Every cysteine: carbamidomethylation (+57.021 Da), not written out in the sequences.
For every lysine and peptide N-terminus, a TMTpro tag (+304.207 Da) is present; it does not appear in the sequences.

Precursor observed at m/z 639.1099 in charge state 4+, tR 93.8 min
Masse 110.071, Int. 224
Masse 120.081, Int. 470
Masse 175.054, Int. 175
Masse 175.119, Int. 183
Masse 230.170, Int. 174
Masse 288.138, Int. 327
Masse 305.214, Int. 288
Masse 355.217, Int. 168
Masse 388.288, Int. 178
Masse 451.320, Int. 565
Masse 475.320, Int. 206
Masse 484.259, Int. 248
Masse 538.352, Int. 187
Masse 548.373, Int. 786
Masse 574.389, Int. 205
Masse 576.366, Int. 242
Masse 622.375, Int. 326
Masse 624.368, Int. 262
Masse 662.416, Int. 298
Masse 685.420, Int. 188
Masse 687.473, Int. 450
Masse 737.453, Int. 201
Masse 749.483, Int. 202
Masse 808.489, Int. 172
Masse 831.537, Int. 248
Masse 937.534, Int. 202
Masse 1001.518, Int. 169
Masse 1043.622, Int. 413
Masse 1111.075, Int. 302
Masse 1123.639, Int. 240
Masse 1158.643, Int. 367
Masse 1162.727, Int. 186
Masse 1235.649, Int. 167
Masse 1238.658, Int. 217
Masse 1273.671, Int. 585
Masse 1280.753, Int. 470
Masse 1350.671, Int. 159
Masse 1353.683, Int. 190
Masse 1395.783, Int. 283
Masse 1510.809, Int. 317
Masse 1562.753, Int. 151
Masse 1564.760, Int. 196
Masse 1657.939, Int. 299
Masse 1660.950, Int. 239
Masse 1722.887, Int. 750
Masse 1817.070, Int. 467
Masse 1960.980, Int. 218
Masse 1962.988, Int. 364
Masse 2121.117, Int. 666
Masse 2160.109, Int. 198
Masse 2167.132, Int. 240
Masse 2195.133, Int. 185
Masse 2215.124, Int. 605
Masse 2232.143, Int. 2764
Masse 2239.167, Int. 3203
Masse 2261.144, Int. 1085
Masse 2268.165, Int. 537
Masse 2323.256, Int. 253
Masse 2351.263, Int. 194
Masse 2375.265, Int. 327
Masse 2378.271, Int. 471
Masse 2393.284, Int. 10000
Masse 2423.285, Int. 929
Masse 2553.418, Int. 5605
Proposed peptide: no reliable match
Neutral mass: 2552.410 Da

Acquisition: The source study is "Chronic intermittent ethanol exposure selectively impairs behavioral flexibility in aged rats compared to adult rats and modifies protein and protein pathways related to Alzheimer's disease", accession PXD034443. Species: Rattus norvegicus. Sample details: material: hippocampus; time: aged (70 weeks old at start); tmt mix: ethanol gavage and water gavage rats; fraction: 12. Digestion: trypsin. Tandem mass spectra were obtained on Q Exactive HF.